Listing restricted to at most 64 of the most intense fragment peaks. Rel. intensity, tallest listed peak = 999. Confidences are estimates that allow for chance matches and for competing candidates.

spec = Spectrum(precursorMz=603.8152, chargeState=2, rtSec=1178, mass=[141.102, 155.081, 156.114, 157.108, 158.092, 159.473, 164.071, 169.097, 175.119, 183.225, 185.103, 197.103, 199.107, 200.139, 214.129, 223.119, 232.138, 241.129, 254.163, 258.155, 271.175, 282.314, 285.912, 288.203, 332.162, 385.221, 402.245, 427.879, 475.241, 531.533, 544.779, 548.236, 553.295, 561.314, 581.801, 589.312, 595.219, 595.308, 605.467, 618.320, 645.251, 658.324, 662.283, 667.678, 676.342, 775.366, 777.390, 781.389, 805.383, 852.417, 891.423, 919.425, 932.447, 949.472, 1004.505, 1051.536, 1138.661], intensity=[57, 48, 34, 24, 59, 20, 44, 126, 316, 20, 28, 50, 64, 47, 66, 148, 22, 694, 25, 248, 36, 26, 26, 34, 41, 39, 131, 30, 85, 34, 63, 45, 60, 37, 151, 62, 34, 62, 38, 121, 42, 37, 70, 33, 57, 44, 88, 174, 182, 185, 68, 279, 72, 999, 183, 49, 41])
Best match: TRPAYSENIR
Confidence: 99%
Elemental formula: C51H83N17O17
Precursor mass error: +0.5 ppm
Backbone bonds with an ion: 9 of 9
From protein: Pentafunctional AROM polypeptide (MMYC01_210504, A0A175VQK6)
Position in protein: 981-990
Protein's organism: Madurella mycetomatis
Residues the ladder does not order: none
Annotated peaks: 141.10 = internal-PA-CO, 157.11 = y1-H2O, 158.09 = y1-NH3, 169.10 = internal-PA, 175.12 = y1, 241.13 = b2-NH3, 254.16 = internal-RP, 258.16 = b2, 271.18 = y2-NH3, 288.20 = y2, 332.16 = internal-PAY, 385.22 = y3-NH3, 402.25 = y3, 475.24 = y8^2, 544.78 = y9-NH3^2, 548.24 = internal-PAYSE, 553.30 = y9^2, 561.31 = a5, 589.31 = b5, 595.31 = precursor-NH3^2, 618.32 = y5, 658.32 = b6-H2O, 676.34 = b6, 777.39 = a7, 781.39 = y6, 805.38 = b7, 852.42 = y7, 919.43 = b8, 932.45 = y8-NH3, 949.47 = y8

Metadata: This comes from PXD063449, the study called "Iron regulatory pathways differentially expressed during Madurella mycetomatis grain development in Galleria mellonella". Source organism: Madurella mycetomatis. Sample conditions: strain: MM55; material: mycelia; treatment: iron limitation; time: 7 days; medium: iron-deplete yeast nitrogen base with glucose and glutamine, pH 6.5; extract: SDS lysate, FASP tryptic digest. enzyme=trypsin. Setup: Q Exactive, HCD.